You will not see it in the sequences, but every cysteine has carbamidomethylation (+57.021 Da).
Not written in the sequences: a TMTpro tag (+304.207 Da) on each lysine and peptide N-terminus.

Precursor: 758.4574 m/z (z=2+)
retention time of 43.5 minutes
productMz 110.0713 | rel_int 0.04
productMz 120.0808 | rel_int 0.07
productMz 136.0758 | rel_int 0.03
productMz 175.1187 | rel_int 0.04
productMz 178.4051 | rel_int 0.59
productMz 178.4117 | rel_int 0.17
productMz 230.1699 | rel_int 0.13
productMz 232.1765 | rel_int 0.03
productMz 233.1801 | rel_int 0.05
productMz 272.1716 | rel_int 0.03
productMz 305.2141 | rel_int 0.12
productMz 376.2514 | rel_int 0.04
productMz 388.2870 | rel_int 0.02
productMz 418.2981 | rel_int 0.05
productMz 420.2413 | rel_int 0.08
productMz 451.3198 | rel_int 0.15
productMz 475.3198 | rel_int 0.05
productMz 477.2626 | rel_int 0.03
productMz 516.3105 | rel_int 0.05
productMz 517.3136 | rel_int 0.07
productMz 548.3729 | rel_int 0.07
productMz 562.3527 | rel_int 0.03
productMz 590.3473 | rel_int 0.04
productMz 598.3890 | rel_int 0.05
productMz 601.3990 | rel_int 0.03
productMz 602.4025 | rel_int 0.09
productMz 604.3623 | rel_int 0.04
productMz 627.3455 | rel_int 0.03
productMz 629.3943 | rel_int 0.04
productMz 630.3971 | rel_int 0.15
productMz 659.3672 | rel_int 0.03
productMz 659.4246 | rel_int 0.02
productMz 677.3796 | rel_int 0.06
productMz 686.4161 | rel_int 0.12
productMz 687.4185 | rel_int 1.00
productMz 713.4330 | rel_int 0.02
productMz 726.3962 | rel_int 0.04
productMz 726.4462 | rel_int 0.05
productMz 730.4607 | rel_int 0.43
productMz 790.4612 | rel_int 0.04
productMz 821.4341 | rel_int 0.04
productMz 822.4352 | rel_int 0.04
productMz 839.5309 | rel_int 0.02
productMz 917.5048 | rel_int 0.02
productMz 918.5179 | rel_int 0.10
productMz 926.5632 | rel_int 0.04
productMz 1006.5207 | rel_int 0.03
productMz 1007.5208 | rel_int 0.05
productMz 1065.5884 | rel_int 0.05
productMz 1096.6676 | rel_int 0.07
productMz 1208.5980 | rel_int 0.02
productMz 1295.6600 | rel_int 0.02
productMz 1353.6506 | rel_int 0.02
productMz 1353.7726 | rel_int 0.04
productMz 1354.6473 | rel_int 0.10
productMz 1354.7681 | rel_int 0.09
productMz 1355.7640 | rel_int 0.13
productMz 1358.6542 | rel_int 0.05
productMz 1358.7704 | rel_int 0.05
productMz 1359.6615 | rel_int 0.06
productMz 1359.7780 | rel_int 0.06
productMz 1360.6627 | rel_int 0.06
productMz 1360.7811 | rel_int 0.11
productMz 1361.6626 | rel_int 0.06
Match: DGLSLQFK
Conf.: confident, 99%
PTMs: only the fixed ones; Explained intensity: 19%; Bonds covered: 7 of 7; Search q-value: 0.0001; Protein match: Ral GTPase-activating protein subunit alpha-1 (RALGAPA1, Q6GYQ0); Protein positions: 1655-1662; Protein's organism: Homo sapiens
Assignments: y1 at 451.3198, y2 at 598.3890, y3 at 726.4462, y4 at 839.5309, y5 at 926.5632, y7 at 1096.6676, b1 at 420.2413, b2 at 477.2626, b3 at 590.3473, b4 at 677.3796, b5 at 790.4612, b6 at 918.5179, b7 at 1065.5884, b4-H2O at 659.3672, a3 at 562.3527, imm F at 120.0808, whole tag at 305.2141

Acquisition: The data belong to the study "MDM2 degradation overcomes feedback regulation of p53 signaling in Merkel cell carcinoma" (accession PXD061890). The sample was taken from Homo sapiens. Digestion protease: trypsin. How were the spectra acquired? On Orbitrap Fusion Lumos, using HCD.